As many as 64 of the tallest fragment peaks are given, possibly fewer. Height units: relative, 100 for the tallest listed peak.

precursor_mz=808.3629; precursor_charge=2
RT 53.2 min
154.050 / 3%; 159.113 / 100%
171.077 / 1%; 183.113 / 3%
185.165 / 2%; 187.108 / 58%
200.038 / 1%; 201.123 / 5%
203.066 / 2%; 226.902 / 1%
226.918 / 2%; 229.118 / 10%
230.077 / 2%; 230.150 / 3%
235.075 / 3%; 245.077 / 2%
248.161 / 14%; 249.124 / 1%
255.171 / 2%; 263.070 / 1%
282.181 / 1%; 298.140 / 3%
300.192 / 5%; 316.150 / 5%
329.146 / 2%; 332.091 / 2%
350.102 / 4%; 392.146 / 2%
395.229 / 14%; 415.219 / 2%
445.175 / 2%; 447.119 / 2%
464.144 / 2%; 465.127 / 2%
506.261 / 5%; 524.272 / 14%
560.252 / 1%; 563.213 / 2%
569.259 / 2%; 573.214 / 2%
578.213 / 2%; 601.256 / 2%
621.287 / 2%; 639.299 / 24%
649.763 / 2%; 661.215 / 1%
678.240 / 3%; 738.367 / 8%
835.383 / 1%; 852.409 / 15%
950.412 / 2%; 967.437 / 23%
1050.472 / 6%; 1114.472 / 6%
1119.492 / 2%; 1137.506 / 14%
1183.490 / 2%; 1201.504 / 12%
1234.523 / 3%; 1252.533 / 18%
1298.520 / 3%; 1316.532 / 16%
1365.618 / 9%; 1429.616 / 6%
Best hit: SVLDSM(+15.99)DNVDEFTK
Confidence: 0.99
Alternatives: nothing close
PTMs: oxidation on M6 | Precursor error: +1.8 ppm | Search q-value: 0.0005 | Source protein: SNAP-type protein (Q25391) | Protein positions: 244-257 | Neutral mass: 1614.711 Da
Interpreted peaks: 159.113 = a2; 187.108 = b2; 201.123 = LD-28 internal; 203.066 = DS internal; 229.118 = LD internal; 230.077 = DN internal; 230.150 = y2-18; 235.075 = SM(+15.99) internal; 245.077 = DE internal; 248.161 = y2; 249.124 = FT internal; 263.070 = M(+15.99)D internal; 282.181 = b3-18; 298.140 = LDS-18 internal; 300.192 = b3; 316.150 = LDS internal; 329.146 = DNV internal; 332.091 = DSM(+15.99)-18 internal; 350.102 = DSM(+15.99) internal; 392.146 = DEF internal; 395.229 = y3; 415.219 = b4; 464.144 = SM(+15.99)DN internal; 465.127 = DSM(+15.99)D internal; 506.261 = y4-18; 524.272 = y4; 569.259 = y10-64^2; 601.256 = y10^2; 621.287 = y5-18; 639.299 = y5; 649.763 = y11-18^2; 738.367 = y6; 835.383 = y7-17; 852.409 = y7; 950.412 = y8-17; 967.437 = y8; 1050.472 = y9-64; 1114.472 = y9; 1137.506 = y10-64; 1183.490 = y10-18; 1201.504 = y10; 1252.533 = y11-64; 1298.520 = y11-18; 1316.532 = y11; 1365.618 = y12-64; 1429.616 = y12

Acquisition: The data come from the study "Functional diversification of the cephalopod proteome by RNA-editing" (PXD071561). The biological source of the sample is Doryteuthis pealeii. Proteins were subjected to digestion with trypsin. The instrument in this experiment was Orbitrap Exploris 480; ions were fragmented by HCD.